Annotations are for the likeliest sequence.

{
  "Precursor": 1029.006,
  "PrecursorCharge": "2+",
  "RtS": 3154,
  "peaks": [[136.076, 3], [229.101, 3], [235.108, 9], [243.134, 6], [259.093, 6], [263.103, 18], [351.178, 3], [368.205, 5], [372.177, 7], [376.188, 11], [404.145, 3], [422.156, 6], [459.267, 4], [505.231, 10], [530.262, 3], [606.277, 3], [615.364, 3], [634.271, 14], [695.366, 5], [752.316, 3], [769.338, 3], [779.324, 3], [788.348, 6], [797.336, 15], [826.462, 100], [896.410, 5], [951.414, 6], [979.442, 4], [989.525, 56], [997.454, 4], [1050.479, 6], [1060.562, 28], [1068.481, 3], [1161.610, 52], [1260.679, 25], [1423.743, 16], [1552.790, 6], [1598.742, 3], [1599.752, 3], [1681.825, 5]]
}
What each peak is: 459.27 [y4]; 615.36 [y5 +R]; 826.46 [y7 +PN]; 989.53 [y8 +Y]; 1060.56 [y9 +A]; 1161.61 [y10 +T]; 1260.68 [y11 +V]; 1423.74 [y12 +Y]; 1552.79 [y13 +E]; 1681.83 [y14 +E]; 263.10 [b2 +DF]; 376.19 [b3 +I]; 505.23 [b4 +E]; 634.27 [b5 +E]; 797.34 [b6 +Y]; 896.41 [b7 +V]; 997.45 [b8 +T]; 1068.48 [b9 +A]; 1598.74 [b13]; 779.32 [b6-H2O]; 979.44 [b8-H2O]; 1050.48 [b9-H2O]; 235.11 [a2]; 606.28 [a5]; 769.34 [a6]; 229.10 [PM internal]; 243.13 [IE internal]; 259.09 [EE internal]; 368.21 [PNR internal]; 372.18 [IEE internal]; 404.15 [EEY-H2O internal]; 422.16 [EEY internal]; 695.37 [PNRPMV internal]; 136.08 [imm Y]; 1599.75 [b13 M+1]
Candidate: DFIEEYVTAYPNRPMVL
Chance of being right: 99%
Mods: none | Formula: C95H141N21O28S | Theoretical neutral mass: 2055.9976 Da | Matched intensity: 96% | Bond coverage: 11 of 16 | Taxon: Homo sapiens | Neutral mass: 2055.997 Da | Residues the ladder does not order: D1-F2, P11-N12, P14-L17

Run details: The sample analysed here came from Homo sapiens. Dissociation method: HCD.